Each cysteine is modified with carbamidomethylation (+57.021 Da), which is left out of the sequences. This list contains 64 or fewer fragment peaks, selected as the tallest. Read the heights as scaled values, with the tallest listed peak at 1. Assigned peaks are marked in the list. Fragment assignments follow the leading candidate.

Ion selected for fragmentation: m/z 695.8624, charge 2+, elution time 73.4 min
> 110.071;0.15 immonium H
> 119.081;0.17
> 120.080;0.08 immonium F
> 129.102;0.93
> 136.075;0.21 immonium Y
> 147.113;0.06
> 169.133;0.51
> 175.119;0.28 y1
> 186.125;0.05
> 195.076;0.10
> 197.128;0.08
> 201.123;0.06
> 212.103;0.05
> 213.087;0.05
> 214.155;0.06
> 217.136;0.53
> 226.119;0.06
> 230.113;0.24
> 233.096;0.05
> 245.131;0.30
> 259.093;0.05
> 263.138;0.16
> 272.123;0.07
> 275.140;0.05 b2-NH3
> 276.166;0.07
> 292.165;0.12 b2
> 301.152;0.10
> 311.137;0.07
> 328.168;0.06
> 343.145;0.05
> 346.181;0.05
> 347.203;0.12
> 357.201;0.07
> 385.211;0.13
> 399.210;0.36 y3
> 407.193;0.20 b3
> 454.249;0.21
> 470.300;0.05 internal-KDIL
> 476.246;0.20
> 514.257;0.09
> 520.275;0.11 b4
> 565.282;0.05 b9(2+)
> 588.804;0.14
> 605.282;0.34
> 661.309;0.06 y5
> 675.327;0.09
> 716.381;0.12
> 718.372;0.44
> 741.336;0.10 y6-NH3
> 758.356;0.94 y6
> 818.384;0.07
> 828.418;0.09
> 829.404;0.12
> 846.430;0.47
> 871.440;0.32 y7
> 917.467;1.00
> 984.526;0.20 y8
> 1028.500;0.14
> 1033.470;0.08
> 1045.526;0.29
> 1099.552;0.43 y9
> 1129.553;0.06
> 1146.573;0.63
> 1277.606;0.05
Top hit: YKDILPFDHSR, probability 90%
Formula: C64H95N17O18 | Calculated monoisotopic mass: 1389.7041 Da | Explained intensity: 29% | Protein match: Tyrosine-protein phosphatase non-receptor type 12 (Ptpn12, P35831) | Organism: Mus musculus | Neutral mass: 1389.710 Da | Order taken from the database: Y1-K2, F7-D8

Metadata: The sample derives from Mus musculus. For digestion, trypsin was used. The measurements used Orbitrap Exploris 480 as the mass spectrometer and HCD for fragmentation.